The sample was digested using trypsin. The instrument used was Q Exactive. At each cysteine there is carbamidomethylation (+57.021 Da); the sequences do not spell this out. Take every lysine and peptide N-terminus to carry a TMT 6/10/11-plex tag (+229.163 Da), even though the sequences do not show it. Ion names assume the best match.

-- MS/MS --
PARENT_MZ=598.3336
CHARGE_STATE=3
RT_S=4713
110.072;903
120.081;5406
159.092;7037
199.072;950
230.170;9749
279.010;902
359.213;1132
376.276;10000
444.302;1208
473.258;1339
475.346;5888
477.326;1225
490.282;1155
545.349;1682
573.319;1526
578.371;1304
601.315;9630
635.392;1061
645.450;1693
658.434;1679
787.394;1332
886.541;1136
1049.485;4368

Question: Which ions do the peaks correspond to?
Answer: y1 = 376.276 | y2 = 475.346 | y4 = 645.450 | b1 = 359.213 | b2 = 473.258 | b3 = 601.315 | b4 = 787.394 | b6 = 1049.485 | a3 = 573.319 | imm F = 120.081 | imm W = 159.092 | cleaved tag = 230.170

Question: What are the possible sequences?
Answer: ENQWFDVGIVK [confident]